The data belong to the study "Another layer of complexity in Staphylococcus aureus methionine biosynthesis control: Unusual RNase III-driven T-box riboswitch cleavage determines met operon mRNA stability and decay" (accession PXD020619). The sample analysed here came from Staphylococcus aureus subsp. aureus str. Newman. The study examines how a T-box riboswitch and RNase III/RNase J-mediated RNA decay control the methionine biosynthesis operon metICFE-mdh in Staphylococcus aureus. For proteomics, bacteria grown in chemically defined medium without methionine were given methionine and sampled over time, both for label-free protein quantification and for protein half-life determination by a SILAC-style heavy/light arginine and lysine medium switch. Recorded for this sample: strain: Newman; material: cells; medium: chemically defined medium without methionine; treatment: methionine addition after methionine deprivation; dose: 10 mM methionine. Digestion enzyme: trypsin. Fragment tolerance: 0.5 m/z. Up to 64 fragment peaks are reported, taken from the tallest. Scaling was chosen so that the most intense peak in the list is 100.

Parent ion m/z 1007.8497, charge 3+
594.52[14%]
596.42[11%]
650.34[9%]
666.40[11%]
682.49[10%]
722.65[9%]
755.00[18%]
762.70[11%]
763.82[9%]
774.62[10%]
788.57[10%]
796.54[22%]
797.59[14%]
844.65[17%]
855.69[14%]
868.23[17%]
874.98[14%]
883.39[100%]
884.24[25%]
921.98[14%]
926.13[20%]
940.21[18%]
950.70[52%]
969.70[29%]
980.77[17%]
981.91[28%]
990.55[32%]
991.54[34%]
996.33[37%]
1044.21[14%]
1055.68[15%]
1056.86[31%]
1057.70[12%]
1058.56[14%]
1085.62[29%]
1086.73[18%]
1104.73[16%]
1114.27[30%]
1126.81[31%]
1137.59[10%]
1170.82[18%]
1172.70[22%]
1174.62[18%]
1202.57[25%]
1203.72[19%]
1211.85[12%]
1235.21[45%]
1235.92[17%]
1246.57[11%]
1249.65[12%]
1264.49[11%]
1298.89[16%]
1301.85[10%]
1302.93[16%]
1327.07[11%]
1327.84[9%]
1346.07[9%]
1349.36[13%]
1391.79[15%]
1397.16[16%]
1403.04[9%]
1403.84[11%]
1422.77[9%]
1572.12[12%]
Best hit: ALAAGGHAVMLGSLLAGTEESPGATEIFQGR(+10) (prob. 0.60)
Neutral mass: 3020.527 Da
Fragment matches: y10 1085.62, y11 1172.70, y22++ 1137.59, b14 1249.65, b18++ 796.54, b28++ 1327.07, y10 M+1 1086.73